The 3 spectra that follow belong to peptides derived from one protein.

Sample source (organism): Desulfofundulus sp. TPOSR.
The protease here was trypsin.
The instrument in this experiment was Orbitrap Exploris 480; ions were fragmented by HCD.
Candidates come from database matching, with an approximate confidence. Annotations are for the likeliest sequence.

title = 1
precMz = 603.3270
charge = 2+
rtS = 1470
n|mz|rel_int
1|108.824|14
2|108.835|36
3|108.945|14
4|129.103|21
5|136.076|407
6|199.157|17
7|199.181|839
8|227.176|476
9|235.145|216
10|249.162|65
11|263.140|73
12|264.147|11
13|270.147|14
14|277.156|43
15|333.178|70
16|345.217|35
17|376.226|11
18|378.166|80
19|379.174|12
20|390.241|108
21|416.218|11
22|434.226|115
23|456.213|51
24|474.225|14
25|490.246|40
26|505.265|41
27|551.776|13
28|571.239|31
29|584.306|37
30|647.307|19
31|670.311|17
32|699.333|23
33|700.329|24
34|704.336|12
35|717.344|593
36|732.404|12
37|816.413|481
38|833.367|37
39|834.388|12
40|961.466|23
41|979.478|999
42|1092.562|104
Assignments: 979.48 -> y9; 199.18 -> a2; 717.34 -> y7; 816.41 -> y8; 227.18 -> b2; 136.08 -> imm Y; 235.15 -> int(YV-28); 434.23 -> y4; 390.24 -> b3; 1092.56 -> y10; 378.17 -> int(YVD); 263.14 -> int(YV); 333.18 -> y3; 249.16 -> int(LY-28); 456.21 -> int(PATGE); 277.16 -> int(LY); 505.27 -> y5; 490.25 -> y9^2+; 584.31 -> y6-18; 699.33 -> y7-18; 961.47 -> y9-18; 129.10 -> y1-18; 270.15 -> int(PAT); 416.22 -> y4-18; 376.23 -> int(LYV)
Candidates, best first:
#1 LLYVDPATGEK 99%

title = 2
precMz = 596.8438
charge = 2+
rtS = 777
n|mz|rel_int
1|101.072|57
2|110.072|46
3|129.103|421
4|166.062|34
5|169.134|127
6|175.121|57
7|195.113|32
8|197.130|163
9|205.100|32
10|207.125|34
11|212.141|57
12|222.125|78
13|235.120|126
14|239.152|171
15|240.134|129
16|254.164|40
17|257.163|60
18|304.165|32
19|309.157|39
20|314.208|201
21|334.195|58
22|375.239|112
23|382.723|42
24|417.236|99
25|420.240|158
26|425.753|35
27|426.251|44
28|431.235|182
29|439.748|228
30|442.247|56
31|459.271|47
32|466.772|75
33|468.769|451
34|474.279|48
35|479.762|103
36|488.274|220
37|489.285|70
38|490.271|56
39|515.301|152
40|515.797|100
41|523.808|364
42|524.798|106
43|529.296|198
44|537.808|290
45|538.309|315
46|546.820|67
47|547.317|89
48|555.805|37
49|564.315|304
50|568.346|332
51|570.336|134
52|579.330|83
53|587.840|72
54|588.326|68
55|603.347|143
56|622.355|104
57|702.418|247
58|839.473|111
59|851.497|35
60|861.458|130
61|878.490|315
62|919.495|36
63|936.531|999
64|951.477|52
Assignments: 936.53 -> y8; 468.77 -> y8^2+; 702.42 -> y6; 239.15 -> b2-18; 420.24 -> y7^2+; 603.35 -> y5; 240.13 -> b2-17; 375.24 -> y3; 839.47 -> y7; 587.84 -> prec-18^2+; 588.33 -> prec-17^2+; 257.16 -> b2; 175.12 -> y1; 101.07 -> imm Q; 490.27 -> y4; 110.07 -> imm H; 919.50 -> y8-17
Candidates, best first:
#1 KQPHVIDISR 99%

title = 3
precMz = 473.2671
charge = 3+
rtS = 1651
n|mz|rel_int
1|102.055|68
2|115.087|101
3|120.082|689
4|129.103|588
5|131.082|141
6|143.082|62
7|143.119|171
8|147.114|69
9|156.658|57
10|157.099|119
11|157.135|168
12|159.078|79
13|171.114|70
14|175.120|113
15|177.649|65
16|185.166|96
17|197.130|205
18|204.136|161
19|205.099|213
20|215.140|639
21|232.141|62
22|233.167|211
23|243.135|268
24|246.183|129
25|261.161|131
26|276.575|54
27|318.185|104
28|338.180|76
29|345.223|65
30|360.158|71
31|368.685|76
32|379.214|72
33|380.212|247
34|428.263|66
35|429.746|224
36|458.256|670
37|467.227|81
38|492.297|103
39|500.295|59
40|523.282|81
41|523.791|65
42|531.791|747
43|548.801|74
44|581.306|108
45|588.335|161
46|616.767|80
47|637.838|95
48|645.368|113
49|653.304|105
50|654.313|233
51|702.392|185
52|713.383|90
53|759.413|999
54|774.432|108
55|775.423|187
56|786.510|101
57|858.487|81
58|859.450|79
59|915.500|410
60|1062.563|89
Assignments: 759.41 -> y8; 531.79 -> y11^2+; 120.08 -> imm F; 458.26 -> y10^2+; 215.14 -> a2; 129.10 -> y1-18; 915.50 -> y10; 243.14 -> b2; 380.21 -> y8^2+; 429.75 -> y9^2+; 205.10 -> int(FG); 233.17 -> int(IF-28); 702.39 -> y7; 143.12 -> int(GI-28); 204.14 -> y2; 588.34 -> y12^2+; 261.16 -> int(IF); 157.10 -> int(GV); 645.37 -> y6; 318.19 -> int(IFG); 1062.56 -> y11; 523.28 -> y11-17^2+; 858.49 -> y9; 171.11 -> int(GI); 147.11 -> y1; 102.06 -> a1
Candidates, best first:
#1 EIIFGVGGGIRDGK 99%

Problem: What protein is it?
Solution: NADH-quinone oxidoreductase subunit F (SAMN02745219_03254, A0A1M6LVU7, Desulfofundulus thermosubterraneus).

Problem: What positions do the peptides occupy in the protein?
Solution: LLYVDPATGEK (145-155), EIIFGVGGGIRDGK (429-442), KQPHVIDISR (622-631).

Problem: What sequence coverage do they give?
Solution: 35 of 650 residues (5%).